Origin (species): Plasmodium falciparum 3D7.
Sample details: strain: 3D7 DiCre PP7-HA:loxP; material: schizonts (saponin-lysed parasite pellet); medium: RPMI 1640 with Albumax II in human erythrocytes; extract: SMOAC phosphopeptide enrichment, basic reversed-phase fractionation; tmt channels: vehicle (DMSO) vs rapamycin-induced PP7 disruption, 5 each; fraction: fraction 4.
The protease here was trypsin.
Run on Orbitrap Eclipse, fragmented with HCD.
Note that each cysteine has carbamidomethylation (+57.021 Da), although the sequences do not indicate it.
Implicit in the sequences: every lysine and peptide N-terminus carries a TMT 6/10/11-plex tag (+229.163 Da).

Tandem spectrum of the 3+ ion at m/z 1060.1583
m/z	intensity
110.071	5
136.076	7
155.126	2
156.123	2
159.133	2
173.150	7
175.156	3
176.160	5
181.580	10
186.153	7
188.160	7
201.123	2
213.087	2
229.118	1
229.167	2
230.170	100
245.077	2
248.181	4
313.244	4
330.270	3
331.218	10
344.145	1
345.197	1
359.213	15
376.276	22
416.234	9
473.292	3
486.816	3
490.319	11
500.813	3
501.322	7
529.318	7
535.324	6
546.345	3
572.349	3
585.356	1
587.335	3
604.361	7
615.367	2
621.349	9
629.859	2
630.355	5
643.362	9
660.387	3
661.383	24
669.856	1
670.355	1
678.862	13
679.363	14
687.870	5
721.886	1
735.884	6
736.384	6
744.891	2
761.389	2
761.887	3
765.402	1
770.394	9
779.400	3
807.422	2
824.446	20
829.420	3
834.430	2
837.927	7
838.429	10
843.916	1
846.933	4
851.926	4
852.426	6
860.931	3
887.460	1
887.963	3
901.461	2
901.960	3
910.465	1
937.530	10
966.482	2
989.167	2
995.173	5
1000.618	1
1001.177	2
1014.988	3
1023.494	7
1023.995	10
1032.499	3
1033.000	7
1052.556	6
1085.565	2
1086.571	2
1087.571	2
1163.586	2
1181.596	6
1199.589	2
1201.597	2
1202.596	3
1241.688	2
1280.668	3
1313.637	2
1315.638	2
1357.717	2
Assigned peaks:
136.076,imm. Y
230.170,tag ion
331.218,a1
344.145,internal-VED
359.213,b1
376.276,y1
416.234,b2
473.292,y2-NH3
490.319,y2
500.813,b5++
501.322,a3
529.318,b3
535.324,b6-H3PO4++
587.335,y3-NH3
604.361,y3
615.367,a4
621.349,b8-H3PO4++
643.362,b4
661.383,y4
678.862,b9-H3PO4++
679.363,b9-H3PO4++ isotope
735.884,b10-H3PO4++
736.384,b10-H3PO4++ isotope
779.400,b11-H3PO4++
807.422,y5-NH3
824.446,y5
937.530,y6
1000.618,b5
1052.556,y7
1163.586,y8-H2O
1181.596,y8
1241.688,b8-H3PO4
1280.668,y9
Interpretation: EGLNKS[Phospho]GDDNSY[Phospho]VEDIYGNNK (80%) / EGLNKS[Phospho]GDDNS[Phospho]YVEDIYGNNK (20%)
Same sequence; the site is what is uncertain.
Source protein: Ribosome quality control complex subunit 2 (PF3D7_1202600, A0A144A0J9); Residues: 1884-1904; Taxon: Plasmodium falciparum; Precursor neutral mass: 3177.453 Da